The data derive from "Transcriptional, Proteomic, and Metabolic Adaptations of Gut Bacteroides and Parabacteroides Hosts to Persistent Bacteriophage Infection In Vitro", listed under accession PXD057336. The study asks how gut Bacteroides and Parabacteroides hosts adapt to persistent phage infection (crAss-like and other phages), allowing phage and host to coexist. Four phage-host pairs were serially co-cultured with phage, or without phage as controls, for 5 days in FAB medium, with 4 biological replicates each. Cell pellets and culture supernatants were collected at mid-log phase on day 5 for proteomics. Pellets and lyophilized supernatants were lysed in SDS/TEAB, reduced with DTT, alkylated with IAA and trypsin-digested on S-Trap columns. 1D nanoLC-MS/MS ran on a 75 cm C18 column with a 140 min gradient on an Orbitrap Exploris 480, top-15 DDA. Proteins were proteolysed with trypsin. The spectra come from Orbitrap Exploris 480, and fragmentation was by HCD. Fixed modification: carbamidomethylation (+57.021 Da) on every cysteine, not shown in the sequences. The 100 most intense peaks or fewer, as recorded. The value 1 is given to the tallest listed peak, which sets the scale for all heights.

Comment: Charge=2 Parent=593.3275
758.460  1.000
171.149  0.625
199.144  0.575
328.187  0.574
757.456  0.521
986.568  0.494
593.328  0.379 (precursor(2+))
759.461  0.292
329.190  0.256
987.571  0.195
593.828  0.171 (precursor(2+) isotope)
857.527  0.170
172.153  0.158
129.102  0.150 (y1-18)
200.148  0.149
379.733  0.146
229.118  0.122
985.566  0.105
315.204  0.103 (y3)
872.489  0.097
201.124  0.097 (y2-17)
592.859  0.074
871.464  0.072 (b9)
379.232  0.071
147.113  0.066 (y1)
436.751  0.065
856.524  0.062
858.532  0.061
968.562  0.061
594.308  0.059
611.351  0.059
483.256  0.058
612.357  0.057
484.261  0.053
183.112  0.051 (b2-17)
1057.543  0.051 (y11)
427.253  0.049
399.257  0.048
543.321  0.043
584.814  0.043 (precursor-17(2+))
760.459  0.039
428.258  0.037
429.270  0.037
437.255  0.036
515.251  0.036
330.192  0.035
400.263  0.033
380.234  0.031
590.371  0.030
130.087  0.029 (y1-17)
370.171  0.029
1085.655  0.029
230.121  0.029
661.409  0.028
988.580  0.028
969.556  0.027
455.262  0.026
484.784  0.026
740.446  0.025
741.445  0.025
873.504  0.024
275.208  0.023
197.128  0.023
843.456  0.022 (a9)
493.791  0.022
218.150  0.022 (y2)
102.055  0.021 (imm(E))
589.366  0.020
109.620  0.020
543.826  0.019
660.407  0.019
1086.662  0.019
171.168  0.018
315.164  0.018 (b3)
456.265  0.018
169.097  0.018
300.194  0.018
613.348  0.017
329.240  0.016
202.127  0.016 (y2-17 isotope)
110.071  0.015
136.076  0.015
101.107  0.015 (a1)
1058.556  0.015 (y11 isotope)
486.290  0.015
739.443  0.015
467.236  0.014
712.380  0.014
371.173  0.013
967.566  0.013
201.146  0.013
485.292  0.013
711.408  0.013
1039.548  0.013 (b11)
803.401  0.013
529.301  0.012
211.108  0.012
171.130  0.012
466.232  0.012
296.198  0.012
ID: KADGSLEGLPAK
Match probability: 90%
Competing matches: n/a
PTMs: none
Theoretical neutral mass: 1184.6401 Da
Error: +0.3 ppm
Explained intensity: 15%
Backbone bonds with an ion: 5 of 11
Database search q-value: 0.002
Order not shown by the fragments: A2-D3, G4-L9
Apparently also in the isolation window: VVEVPASNLKK (2+, m/z 592.36): b2 199.144, y2 275.208, b3 328.187, b4 427.253, y5 589.366, y6 660.407, y7 757.456, y8 856.524, y9 985.566